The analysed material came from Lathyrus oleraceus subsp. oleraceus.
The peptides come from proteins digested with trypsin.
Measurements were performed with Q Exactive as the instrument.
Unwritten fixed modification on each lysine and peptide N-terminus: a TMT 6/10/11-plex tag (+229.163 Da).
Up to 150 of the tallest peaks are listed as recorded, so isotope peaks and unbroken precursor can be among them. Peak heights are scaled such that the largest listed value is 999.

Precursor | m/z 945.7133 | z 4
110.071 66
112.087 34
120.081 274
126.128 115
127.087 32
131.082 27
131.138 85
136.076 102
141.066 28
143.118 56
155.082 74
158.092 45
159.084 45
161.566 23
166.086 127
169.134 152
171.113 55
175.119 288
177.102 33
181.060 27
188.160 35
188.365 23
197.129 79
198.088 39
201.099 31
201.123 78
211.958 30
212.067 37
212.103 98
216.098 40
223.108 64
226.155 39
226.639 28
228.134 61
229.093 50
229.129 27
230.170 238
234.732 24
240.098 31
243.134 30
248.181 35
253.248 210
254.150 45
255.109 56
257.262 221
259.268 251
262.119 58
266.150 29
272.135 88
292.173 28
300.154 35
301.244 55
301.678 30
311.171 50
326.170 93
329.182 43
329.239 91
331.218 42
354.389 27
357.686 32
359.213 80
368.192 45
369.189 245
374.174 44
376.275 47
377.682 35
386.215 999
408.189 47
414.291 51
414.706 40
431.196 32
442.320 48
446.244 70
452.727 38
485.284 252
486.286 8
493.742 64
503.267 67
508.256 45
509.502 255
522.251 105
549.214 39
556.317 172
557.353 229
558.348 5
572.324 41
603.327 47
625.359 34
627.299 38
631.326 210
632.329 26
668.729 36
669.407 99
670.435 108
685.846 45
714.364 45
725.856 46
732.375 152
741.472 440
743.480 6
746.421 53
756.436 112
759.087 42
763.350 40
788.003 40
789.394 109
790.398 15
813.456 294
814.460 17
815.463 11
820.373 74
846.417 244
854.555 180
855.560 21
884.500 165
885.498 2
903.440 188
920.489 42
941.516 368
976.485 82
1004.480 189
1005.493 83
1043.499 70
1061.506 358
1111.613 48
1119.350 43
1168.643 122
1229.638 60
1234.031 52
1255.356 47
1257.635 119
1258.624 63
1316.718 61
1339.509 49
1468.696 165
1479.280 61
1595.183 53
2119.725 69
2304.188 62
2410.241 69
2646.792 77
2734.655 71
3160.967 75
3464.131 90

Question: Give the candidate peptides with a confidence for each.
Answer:
- ESGQTGGGTGPVNNMGLEMLSSMFGGLGAGSLAVPNR (very strong, 99%)

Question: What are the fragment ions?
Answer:
R-NH3 immonium 112.087
F immonium 120.081
reporter 126.128
int(GP-CO) 127.087
reporter 131.138
int(GL-CO) 143.118
int(GP) 155.082
y1-NH3 158.092
int(PV-CO) 169.134
int(GL) 171.113
y1 175.119
int(PV) 197.129
int(TGG-H2O) 198.088
int(NN-CO) 201.099
int(LS) 201.123
int(PN) 212.103
int(TGG) 216.098
int(GGL) 228.134
int(NN) 229.093
tag ion 230.170
int(LE) 243.134
int(GPV) 254.150
int(FGG) 262.119
y2-NH3 272.135
int(GLE) 300.154
int(PVN) 311.171
int(AGSL) 329.182
a1 331.218
b1 359.213
int(GPVN) 368.192
y3-NH3 369.189
int(LEM) 374.174
y3 386.215
int(MGLE) 431.196
b2 446.244
y4 485.284
y4 iso1 486.286
b3 503.267
y5 556.317
a4 603.327
b4 631.326
b4 iso1 632.329
y6 669.407
b5-H2O 714.364
b5 732.375
y7 756.436
b6 789.394
b6 iso1 790.398
y8 813.456
y8 iso1 814.460
y8 iso2 815.463
b7 846.417
y9 884.500
y9 iso1 885.498
b8 903.440
y10 941.516
a9 976.485
b9 1004.480
b10-H2O 1043.499
b10 1061.506
y12 1111.613
y13 1168.643
a12 1229.638
b12 1257.635
b14-NH3 1468.696